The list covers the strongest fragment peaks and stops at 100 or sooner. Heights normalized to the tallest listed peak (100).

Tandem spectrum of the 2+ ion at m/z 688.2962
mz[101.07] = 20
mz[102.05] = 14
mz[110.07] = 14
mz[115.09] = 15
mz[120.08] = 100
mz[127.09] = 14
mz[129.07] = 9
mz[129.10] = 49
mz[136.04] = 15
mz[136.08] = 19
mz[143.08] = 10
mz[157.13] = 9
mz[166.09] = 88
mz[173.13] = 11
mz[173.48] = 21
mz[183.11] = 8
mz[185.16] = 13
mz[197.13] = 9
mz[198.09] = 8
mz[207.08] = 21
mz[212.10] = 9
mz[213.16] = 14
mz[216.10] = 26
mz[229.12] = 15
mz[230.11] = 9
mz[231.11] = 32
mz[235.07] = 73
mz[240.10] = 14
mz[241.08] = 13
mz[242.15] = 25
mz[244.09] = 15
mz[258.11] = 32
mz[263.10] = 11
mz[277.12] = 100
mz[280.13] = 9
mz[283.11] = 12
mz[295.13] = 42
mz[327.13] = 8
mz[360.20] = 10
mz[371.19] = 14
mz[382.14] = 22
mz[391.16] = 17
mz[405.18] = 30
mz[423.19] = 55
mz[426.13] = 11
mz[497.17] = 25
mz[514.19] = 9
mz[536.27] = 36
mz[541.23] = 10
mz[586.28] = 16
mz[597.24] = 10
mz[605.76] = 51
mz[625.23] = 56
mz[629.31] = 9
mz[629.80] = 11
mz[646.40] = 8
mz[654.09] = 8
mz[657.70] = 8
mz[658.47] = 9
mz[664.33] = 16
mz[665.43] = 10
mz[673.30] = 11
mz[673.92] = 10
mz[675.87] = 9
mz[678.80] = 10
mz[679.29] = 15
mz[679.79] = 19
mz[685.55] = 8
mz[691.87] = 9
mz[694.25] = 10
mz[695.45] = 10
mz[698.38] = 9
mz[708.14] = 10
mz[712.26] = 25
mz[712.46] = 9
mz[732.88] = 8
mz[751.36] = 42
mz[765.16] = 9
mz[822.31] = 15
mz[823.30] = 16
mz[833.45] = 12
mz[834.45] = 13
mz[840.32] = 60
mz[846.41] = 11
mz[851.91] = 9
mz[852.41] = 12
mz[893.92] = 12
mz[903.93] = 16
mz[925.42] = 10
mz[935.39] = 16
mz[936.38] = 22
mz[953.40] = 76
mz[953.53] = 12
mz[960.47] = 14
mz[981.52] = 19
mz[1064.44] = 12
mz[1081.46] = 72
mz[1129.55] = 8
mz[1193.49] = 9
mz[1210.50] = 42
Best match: SM(ox)FDQSQIQEF
Confidence in the match: very strong
Alternative assignments: n/a
Mods: oxidation on M2; Molecular formula: C59H86N14O22S; Monoisotopic mass: 1374.5762 Da; Precursor error: +1.2 ppm; Intensity explained: 63%; Bond coverage: 9 of 10; Protein's organism: Homo sapiens; Precursor neutral mass: 1374.578 Da
Assignments:
101.07,Imm-Q
102.05,Imm-E
120.08,Imm-F
166.09,y1
198.09,int. QS-H2O
207.08,a2
216.10,int. QS
230.11,int. QE-CO
235.07,b2
240.10,int. QE-H2O
242.15,int. QI
244.09,int. DQ
258.11,int. QE
263.10,int. FD
277.12,y2-H2O
295.13,y2
371.19,int. IQE
382.14,b3
391.16,int. FDQ
405.18,y3-H2O
423.19,y3
497.17,b4
536.27,y4
625.23,b5
664.33,y5
679.29,precursor-H2O(2+)
679.79,precursor-NH3(2+)
694.25,b6-H2O
712.26,b6
751.36,y6
822.31,b7-H2O
823.30,b7-NH3
840.32,b7
935.39,b8-H2O
936.38,b8-NH3
953.40,b8
1064.44,b9-NH3
1081.46,b9
1193.49,b10-NH3
1210.50,b10

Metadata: Source organism: Homo sapiens. Sample details: run type: fraction series; strain: SK-N-MC expressing HLA-A*02:01; material: cells; health: Ewing sarcoma; treatment: interferon gamma; dose: 100 IU/mL; time: 24 h; extract: HLA class I peptides (bb7.2 immunoprecipitation); fraction: 3. No protease was used to prepare these peptides. Instrument: Orbitrap Fusion, HCD.